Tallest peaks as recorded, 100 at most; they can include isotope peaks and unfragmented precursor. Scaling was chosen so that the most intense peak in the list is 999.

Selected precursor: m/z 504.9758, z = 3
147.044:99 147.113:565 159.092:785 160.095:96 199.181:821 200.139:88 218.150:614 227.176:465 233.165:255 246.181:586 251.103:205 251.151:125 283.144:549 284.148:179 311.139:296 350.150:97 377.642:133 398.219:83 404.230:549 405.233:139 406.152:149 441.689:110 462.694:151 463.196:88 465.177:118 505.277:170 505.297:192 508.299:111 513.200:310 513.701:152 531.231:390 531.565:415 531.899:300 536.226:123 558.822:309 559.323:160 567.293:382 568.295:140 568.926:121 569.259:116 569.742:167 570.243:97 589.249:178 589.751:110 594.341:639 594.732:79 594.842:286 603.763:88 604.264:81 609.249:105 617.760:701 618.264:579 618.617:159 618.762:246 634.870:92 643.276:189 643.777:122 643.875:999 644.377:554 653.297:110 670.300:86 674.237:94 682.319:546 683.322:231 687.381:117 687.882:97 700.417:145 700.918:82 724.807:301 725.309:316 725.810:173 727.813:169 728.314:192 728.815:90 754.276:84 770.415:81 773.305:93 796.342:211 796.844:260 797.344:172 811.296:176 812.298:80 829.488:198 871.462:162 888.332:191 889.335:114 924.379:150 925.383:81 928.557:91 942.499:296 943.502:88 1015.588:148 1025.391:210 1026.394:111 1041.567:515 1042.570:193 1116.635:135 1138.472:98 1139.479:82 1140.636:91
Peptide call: LLVATSVAARGLDVK - 0.99
Calculated monoisotopic mass: 1511.9035 Da; Precursor error: +1.3 ppm; Intensity explained: 28%; Bonds covered: 9 of 14; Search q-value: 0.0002; Precursor neutral mass: 1511.906 Da
Fragment annotation: 147.113 y1; 246.181 y2; 829.488 y8; 928.557 y9; 1015.588 y10; 508.299 y10²⁺; 1116.635 y11; 558.822 y11²⁺; 594.341 y12²⁺; 643.875 y13²⁺; 700.417 y14²⁺; 227.176 b2; 634.870 y13-H2O²⁺; 199.181 a2; 559.323 y11²⁺ 13C; 594.842 y12²⁺ 13C; 644.377 y13²⁺ 13C; 700.918 y14²⁺ 13C

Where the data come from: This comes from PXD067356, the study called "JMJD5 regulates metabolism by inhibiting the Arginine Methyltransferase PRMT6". Species listed for the study: Homo sapiens and Mus musculus. The sample: genotype: JMJD5 catalytically dead mutant. Enzyme: trypsin. How were the spectra acquired? On Orbitrap Fusion Lumos, using HCD.